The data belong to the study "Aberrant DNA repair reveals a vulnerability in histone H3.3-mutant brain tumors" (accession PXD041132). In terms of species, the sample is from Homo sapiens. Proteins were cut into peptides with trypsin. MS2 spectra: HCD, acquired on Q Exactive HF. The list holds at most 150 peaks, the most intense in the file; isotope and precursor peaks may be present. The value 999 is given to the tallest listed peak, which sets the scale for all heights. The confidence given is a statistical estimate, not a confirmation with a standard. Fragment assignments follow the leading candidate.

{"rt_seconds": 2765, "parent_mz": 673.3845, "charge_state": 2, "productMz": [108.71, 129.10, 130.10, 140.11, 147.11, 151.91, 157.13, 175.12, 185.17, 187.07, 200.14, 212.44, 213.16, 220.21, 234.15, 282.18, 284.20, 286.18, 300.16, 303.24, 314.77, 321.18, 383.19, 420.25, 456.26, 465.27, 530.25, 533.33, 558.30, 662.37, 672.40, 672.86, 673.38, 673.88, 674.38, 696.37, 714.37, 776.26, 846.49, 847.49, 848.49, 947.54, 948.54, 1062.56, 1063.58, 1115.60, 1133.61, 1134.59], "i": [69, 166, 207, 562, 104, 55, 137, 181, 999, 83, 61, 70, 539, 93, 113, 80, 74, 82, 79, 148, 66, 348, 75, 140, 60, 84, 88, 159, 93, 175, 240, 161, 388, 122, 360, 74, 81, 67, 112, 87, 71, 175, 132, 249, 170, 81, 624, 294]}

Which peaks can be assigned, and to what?
m/z 129.10: y1-H2O
m/z 147.11: y1
m/z 185.17: a2
m/z 187.07: int. AD
m/z 213.16: b2
m/z 234.15: y2
m/z 284.20: b3
m/z 286.18: int. TK(prop)
m/z 300.16: int. LAD
m/z 321.18: y3
m/z 420.25: y4
m/z 465.27: y8-H2O^2
m/z 530.25: int. DTK(prop)E
m/z 533.33: y5
m/z 558.30: y10-H2O^2
m/z 662.37: y6
m/z 673.38: prec^2
m/z 673.88: prec^2 13C
m/z 846.49: y7
m/z 847.49: y7 13C
m/z 848.49: y7 13C2
m/z 947.54: y8
m/z 1062.56: y9
m/z 1063.58: y9 13C
m/z 1115.60: y10-H2O
m/z 1133.61: y10

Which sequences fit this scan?
VLADTK(prop)ELVSSK (90%)

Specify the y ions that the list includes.
y1, y2, y3, y4, y5, y6, y7, y8, y9 and y10.